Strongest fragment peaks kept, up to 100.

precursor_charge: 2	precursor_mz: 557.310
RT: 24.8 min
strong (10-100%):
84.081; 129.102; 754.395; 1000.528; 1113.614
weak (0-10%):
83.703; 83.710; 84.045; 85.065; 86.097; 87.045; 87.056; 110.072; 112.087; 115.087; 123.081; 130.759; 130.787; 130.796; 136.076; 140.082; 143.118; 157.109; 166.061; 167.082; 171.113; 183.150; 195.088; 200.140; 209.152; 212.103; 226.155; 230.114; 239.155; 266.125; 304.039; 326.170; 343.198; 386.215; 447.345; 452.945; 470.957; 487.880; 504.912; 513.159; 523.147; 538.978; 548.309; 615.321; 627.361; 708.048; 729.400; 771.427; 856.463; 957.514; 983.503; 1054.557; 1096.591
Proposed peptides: {"RTQTQRPNL": "90%"}
Mods: none
Chemical formula: C45H80N18O15
Theoretical neutral mass: 1112.6051 Da
Intensity explained: 45%
Cleavages seen: 6 of 8
Protein's organism: Homo sapiens
Order taken from the database: P7-L9
Fragment matches:
prec 1113.614
b6-NH3 754.395
imm. L/I 86.097
y8 957.514
y3 343.198
b3 386.215
imm. Q-NH3 84.045
imm. R-NH3 112.087
b5 615.321
y7 856.463
b6 771.427
imm. N 87.056
y3-NH3 326.170
y5 627.361
prec-H2O 2+ 548.309

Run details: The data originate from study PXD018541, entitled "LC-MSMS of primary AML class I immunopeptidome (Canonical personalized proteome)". organism=Homo sapiens. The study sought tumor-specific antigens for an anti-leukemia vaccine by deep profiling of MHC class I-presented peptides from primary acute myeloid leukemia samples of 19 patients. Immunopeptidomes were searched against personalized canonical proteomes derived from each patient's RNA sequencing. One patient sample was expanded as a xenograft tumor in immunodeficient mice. Experimental condition: material: leukemic blasts; clinical group: acute myeloid leukemia; extract: MHC class I peptides. Which protease was used? None; the peptides were measured undigested. The instrument in this experiment was Q Exactive HF.